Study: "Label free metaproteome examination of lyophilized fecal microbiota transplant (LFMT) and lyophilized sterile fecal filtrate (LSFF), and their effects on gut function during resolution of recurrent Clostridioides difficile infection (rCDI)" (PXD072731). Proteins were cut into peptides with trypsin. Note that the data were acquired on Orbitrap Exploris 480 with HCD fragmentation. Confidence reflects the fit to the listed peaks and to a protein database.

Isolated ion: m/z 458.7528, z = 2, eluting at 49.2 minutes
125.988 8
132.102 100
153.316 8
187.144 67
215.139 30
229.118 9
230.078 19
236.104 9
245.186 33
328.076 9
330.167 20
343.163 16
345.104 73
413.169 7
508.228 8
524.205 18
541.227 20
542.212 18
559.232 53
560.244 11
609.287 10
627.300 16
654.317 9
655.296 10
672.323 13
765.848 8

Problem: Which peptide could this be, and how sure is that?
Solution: TLDNDILL
Conf.: 0.98
Alternative assignments: none in contention

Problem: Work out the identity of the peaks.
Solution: y1 (132.102) | y2 (245.186) | b2 (215.139) | b3 (330.167) | b5 (559.232) | b6 (672.323) | b5-H2O (541.227) | b5-NH3 (542.212) | b6-H2O (654.317) | b6-NH3 (655.296) | a2 (187.144) | int(LD) (229.118) | int(DN) (230.078) | int(LDN) (343.163) | int(DND) (345.104)

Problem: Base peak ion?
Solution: Peak m/z 132.102 -> y1: the last residue (L), charge 1+.

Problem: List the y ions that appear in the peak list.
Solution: y1 and y2.

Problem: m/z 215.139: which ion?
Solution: m/z 215.139 is labelled b2, which refers to the first 2 residues (TL), charge 1+.